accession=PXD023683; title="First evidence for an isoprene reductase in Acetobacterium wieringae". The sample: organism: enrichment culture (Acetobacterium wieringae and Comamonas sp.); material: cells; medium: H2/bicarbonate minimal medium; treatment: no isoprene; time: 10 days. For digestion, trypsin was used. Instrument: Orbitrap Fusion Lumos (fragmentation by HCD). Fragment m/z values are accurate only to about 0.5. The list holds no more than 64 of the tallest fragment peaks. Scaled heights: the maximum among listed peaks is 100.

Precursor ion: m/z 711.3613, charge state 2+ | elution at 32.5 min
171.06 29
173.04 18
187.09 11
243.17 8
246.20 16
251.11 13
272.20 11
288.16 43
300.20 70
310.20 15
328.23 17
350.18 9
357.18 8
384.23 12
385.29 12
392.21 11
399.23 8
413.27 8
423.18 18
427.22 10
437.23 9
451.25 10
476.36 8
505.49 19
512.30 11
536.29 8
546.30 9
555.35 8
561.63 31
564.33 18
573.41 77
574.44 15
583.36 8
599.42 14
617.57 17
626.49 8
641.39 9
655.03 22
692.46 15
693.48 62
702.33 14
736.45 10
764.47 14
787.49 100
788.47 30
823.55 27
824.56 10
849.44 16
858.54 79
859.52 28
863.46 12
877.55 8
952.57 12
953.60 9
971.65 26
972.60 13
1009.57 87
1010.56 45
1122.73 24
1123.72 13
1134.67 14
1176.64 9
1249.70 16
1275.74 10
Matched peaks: y7+ 787.49; y8+ 858.54; y9+ 971.65; y10+ 1134.67; y11+ 1249.70; b2+ 173.04; b3+ 288.16; b4+ 451.25; b5+ 564.33; b12+ 1275.74; b5-H2O+ 546.30; a4+ 423.18; a5+ 536.29; parent-H2O++ 702.33; y7+ M+1 788.47; y8+ M+1 859.52; y9+ M+1 972.60
Likeliest peptide: TADYLAPETALEK (firm, 99%)
Molecular formula: C63H100N14O23 | Precursor error: -0.4 ppm | Bonds covered: 6 of 12 | Observed mass: 1420.708 Da | Stretches of unproven order: T1-A2, P7-E12